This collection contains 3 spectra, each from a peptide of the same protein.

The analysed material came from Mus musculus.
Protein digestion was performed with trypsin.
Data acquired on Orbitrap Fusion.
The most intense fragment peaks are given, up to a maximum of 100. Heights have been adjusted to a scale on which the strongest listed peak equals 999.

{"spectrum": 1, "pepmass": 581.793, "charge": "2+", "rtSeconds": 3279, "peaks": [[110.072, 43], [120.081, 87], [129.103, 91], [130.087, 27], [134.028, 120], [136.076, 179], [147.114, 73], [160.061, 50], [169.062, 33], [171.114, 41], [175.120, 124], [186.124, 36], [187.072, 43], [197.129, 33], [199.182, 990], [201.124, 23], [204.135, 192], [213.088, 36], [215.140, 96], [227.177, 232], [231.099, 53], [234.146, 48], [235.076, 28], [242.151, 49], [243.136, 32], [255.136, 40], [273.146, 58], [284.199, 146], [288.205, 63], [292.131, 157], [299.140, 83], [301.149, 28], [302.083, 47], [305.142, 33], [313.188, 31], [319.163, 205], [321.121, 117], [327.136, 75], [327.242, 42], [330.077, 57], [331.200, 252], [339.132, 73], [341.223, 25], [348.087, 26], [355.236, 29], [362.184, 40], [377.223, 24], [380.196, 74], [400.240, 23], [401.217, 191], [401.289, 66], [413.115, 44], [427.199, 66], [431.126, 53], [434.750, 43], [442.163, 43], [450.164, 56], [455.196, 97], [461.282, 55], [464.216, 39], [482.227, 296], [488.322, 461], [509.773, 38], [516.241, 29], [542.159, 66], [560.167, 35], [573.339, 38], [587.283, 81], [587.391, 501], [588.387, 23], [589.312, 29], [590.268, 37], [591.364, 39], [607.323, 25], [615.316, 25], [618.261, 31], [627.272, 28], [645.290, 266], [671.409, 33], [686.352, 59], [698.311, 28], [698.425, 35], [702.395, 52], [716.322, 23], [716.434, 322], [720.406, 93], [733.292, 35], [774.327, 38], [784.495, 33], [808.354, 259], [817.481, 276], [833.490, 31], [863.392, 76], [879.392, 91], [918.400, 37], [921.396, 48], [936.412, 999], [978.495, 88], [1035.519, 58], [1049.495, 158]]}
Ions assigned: 147.11 [y1 +K] | 204.14 [y2 +G] | 319.16 [y3 +D] | 482.23 [y4 +Y] | 645.29 [y5 +Y] | 808.35 [y6 +Y] | 879.39 [y7 +A] | 936.41 [y8 +G] | 1049.50 [y9 +L] | 227.18 [b2 +LL] | 284.20 [b3 +G] | 355.24 [b4 +A] | 129.10 [y1-H2O] | 130.09 [y1-NH3] | 186.12 [y2-H2O] | 301.15 [y3-H2O] | 464.22 [y4-H2O] | 918.40 [y8-H2O] | 199.18 [a2] | 327.24 [a4] | 171.11 [internal LG] | 242.15 [internal LGA] | 292.13 [internal GAY] | 299.14 [internal YY-CO] | 327.14 [internal YY] | 442.16 [internal YYD] | 455.20 [internal GAYY] | 136.08 [immonium Y]
Candidate: LLGAYYYDGK
Probability correct: 99%
Further peaks fit a co-eluting peptide: EGC[+58.0055]TEVSLLR (2+), giving 175.12 [y1] | 187.07 [b2] | 288.21 [y2] | 348.09 [b3] | 401.29 [y3] | 488.32 [y4] | 587.39 [y5] | 716.43 [y6] | 817.48 [y7] | 978.50 [y8] | 1035.52 [y9]

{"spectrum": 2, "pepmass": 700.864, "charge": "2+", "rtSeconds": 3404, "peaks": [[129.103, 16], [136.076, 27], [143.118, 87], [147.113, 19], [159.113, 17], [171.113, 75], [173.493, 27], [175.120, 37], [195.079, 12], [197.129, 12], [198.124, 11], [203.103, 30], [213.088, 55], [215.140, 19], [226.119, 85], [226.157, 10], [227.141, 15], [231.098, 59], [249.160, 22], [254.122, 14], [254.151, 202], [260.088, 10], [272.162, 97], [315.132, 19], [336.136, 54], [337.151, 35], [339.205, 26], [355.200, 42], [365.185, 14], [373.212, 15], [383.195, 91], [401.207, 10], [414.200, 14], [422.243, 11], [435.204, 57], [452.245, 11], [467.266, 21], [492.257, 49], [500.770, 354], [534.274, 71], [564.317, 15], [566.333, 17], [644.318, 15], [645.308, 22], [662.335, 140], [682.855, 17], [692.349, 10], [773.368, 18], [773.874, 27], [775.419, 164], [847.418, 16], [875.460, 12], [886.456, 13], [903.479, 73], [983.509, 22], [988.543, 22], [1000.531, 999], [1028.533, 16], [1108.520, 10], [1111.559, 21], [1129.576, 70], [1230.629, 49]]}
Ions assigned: 175.12 [y1 +R] | 336.14 [y2 +C[+58.0055]] | 435.20 [y3 +V] | 534.27 [y4 +V] | 662.34 [y5 +Q] | 775.42 [y6 +I] | 903.48 [y7 +Q] | 452.25 [y7^2] | 1000.53 [y8 +P] | 500.77 [y8^2] | 1129.58 [y9 +E] | 1230.63 [y10 +T] | 171.11 [b2 +GL] | 272.16 [b3 +T] | 401.21 [b4 +E] | 645.31 [y5-NH3] | 886.46 [y7-NH3] | 983.51 [y8-NH3] | 492.26 [y8-NH3^2] | 1111.56 [y9-H2O] | 254.15 [b3-H2O] | 383.20 [b4-H2O] | 143.12 [a2] | 373.21 [a4] | 692.35 [parent-NH3^2] | 197.13 [internal LT-H2O] | 198.12 [internal PQ-CO] | 203.10 [internal TE-CO] | 213.09 [internal TE-H2O] | 215.14 [internal LT] | 226.12 [internal PQ] | 231.10 [internal TE] | 339.21 [internal PQI] | 467.27 [internal PQIQ] | 566.33 [internal PQIQV]
Candidate: GLTEPQIQVVC[+58.0055]R
Probability correct: 99%

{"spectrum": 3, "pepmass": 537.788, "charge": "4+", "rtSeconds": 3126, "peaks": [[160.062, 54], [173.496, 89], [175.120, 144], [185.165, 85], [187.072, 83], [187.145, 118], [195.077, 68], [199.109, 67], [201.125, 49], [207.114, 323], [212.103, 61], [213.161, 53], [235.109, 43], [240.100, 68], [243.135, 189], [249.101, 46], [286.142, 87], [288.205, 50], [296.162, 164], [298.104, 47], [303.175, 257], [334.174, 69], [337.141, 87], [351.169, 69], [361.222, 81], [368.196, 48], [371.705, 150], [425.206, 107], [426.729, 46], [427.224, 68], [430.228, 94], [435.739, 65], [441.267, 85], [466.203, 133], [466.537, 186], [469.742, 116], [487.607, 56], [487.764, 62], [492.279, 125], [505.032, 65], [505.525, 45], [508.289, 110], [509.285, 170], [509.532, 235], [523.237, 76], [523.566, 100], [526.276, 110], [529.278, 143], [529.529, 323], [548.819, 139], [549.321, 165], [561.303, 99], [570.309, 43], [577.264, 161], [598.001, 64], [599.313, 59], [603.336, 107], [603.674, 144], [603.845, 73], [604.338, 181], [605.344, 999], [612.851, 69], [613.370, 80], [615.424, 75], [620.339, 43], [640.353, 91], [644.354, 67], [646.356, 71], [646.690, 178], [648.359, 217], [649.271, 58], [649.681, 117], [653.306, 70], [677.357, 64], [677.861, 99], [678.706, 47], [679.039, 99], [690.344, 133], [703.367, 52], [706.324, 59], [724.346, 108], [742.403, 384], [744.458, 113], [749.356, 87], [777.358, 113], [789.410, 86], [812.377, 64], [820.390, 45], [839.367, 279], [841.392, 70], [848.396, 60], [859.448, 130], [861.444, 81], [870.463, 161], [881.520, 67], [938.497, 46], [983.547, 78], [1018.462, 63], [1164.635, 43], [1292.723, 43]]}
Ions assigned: 175.12 [y1 +R] | 361.22 [y3 +VS] | 508.29 [y4 +F] | 605.34 [y5 +P] | 303.18 [y5^2] | 742.40 [y6 +H] | 371.71 [y6^2] | 870.46 [y7 +Q] | 435.74 [y7^2] | 983.55 [y8 +L] | 492.28 [y8^2] | 548.82 [y9^2 +L] | 612.85 [y10^2 +Q] | 648.36 [y11^2 +A] | 603.34 [y16^3] | 646.36 [y17^3 +E] | 678.71 [y18^3 +P] | 212.10 [b2 +NP] | 426.73 [y7-H2O^2] | 427.22 [y7-NH3^2] | 603.85 [y10-H2O^2] | 604.34 [y10-NH3^2] | 195.08 [b2-NH3] | 549.32 [y9^2 M+1] | 603.67 [y16^3 M+1] | 679.04 [y18^3 M+1]
Candidate: NPETRPSAAQLLQHPFVSR
Probability correct: 99%

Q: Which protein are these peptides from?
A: Serine/threonine-protein kinase 10 (Stk10, O55098).

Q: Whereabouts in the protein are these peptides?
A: LLGAYYYDGK (96-105), GLTEPQIQVVCR (128-139), NPETRPSAAQLLQHPFVSR (278-296).

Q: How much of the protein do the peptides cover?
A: Out of 966 residues, 41; that is 4%.